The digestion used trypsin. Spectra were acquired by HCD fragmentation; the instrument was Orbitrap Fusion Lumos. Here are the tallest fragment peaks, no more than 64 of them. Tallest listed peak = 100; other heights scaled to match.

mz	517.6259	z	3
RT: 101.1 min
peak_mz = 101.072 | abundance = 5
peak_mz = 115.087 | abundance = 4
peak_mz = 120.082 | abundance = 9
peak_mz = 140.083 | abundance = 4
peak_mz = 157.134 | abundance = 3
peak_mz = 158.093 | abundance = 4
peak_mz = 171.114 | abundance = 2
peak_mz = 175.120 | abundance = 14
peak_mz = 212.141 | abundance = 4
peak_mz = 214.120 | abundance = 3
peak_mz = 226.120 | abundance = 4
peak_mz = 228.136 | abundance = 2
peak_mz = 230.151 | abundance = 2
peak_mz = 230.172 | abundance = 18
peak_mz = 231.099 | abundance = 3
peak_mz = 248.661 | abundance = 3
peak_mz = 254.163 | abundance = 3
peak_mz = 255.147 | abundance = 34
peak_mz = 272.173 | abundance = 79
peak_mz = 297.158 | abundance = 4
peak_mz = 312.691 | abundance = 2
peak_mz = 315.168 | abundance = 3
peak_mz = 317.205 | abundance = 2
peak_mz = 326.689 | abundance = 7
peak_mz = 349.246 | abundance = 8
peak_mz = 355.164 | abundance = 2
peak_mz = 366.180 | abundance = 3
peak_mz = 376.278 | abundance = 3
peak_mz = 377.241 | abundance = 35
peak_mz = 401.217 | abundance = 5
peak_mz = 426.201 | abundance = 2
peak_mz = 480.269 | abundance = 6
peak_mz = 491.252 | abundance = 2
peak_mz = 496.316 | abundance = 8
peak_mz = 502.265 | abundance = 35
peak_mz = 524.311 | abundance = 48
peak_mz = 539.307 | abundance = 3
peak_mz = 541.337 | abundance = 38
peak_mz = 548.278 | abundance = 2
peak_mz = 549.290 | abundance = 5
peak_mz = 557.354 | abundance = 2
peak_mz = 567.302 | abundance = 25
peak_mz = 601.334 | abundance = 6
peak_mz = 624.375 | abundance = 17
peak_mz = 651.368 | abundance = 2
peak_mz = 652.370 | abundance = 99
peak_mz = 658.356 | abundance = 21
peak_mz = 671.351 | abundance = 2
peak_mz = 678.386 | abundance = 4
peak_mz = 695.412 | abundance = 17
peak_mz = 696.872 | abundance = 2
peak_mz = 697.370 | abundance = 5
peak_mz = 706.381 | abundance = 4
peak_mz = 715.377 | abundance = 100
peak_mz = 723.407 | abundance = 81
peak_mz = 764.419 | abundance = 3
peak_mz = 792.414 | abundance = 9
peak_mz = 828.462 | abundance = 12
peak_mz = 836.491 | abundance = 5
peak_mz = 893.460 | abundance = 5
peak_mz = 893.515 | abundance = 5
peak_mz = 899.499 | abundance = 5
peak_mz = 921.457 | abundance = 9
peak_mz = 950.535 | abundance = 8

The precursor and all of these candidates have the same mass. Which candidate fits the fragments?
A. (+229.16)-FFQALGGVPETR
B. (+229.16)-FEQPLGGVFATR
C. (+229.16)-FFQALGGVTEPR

It is C, (+229.16)-FFQALGGVTEPR.

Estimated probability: 0.99
Assignments:
101.072	imm(Q)
120.082	imm(F)
158.093	y1-NH3
171.114	internal LG
175.120	y1
214.120	internal GGV
228.136	internal LGG
230.172	cleaved tag
231.099	internal TE
254.163	y2-H2O
255.147	y2-NH3
272.173	y2
315.168	internal GGVT
349.246	a1
377.241	b1
401.217	y3
496.316	a2
502.265	y4
524.311	b2
601.334	y5
624.375	a3
652.370	b3
658.356	y6
695.412	a4
697.370	y7-H2O
706.381	b4-NH3
715.377	y7
723.407	b4
828.462	y8
836.491	b5
893.515	b6
899.499	y9
950.535	b7